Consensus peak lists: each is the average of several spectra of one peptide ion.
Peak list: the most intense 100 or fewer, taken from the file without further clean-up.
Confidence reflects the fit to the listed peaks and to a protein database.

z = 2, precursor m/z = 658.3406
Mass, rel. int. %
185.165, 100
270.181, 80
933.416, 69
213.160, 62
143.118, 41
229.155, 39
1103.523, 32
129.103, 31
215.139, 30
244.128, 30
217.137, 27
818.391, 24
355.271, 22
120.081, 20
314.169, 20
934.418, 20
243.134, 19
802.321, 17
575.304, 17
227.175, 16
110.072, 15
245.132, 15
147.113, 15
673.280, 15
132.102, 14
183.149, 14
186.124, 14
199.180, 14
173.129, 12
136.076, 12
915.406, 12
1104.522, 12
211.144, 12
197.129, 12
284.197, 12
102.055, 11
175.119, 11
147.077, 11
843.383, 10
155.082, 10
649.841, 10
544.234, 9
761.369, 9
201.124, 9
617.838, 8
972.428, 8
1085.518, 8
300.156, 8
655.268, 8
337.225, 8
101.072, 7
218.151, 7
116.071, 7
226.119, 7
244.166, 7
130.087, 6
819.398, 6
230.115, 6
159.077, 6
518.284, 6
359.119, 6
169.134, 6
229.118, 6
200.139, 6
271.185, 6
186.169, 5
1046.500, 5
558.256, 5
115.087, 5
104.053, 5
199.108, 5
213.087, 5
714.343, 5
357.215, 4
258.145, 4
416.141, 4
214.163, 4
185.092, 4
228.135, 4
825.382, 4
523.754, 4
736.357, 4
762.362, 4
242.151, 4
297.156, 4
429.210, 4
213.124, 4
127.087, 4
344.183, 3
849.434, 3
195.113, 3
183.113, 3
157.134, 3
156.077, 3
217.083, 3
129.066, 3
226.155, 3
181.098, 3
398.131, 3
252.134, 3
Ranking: {"VLGIDGGEGKEEL": "99%"}
Mods: none | Chemical formula: C56H94N14O22 | Theoretical neutral mass: 1314.6667 Da | Matched intensity: 43%
Explained peaks: imm. E = 102.055 | y1 = 132.102 | a2 = 185.165 | a2 13C = 186.169 | b2 = 213.160 | b2 13C = 214.163 | y2-H2O = 243.134 | b3 = 270.181 | b3 13C = 271.185 | LGI internal = 284.197 | DGGE internal = 359.119 | y4 = 518.284 | y10^2+ = 523.754 | y5 = 575.304 | y7 = 761.369 | y7 13C = 762.362 | y8 = 818.391 | y8 13C = 819.398 | y9-H2O = 915.406 | y9 = 933.416 | y9 13C = 934.418 | y10 = 1046.500 | y11-H2O = 1085.518 | y11 = 1103.523 | y11 13C = 1104.522

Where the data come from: Origin (species): Escherichia coli. Fragmentation was carried out by HCD.